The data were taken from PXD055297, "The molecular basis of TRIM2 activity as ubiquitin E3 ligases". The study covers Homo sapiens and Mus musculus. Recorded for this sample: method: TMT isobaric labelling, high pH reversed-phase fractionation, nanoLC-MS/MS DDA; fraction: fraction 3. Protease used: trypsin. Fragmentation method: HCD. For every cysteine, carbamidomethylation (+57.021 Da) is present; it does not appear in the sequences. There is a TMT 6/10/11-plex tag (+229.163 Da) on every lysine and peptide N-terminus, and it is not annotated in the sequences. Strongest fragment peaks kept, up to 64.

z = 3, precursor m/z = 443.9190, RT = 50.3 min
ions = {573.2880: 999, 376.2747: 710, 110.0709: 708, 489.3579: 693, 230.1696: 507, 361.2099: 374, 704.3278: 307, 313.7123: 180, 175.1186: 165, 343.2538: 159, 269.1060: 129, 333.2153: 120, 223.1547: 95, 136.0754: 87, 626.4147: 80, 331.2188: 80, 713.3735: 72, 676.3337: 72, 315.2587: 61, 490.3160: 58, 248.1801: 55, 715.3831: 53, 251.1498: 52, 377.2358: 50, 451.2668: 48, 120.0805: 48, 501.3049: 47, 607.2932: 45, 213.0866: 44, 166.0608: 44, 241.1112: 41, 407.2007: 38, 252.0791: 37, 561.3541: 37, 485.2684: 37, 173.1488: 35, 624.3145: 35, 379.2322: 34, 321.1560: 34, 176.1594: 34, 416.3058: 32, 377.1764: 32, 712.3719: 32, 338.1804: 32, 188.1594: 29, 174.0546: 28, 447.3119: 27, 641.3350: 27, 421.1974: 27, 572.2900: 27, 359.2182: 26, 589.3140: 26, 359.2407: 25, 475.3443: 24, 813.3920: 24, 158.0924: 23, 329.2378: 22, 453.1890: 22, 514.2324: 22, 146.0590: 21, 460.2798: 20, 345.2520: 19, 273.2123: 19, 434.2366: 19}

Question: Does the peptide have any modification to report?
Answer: No reportable modification.

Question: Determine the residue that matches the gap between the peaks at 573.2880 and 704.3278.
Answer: The peaks are 131.0398 apart, matching methionine (M) with residue mass 131.0405.

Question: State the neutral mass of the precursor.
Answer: The neutral mass is 1328.735 Da, from (m/z − 1.00728) × 3.

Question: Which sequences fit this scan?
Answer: MPDMHIK
Match confidence: 99%

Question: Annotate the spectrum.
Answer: 110.07 imm H; 213.09 int PD; 223.15 int HI-28; 230.17 intact tag; 241.11 int MH-28; 251.15 int HI; 269.11 int MH; 313.71 y3^2; 333.22 a1; 361.21 b1; 376.27 y1; 379.23 y4^2; 421.20 b5^2; 485.27 y6^2; 489.36 y2; 573.29 b3; 626.41 y3; 676.33 a4; 704.33 b4

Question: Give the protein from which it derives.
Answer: AHNAK nucleoprotein (Ahnak, E9Q616, Mus musculus), residues 4227 to 4233.

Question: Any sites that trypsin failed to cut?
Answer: No site was missed.

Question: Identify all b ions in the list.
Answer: b1, b3, b4 and b5.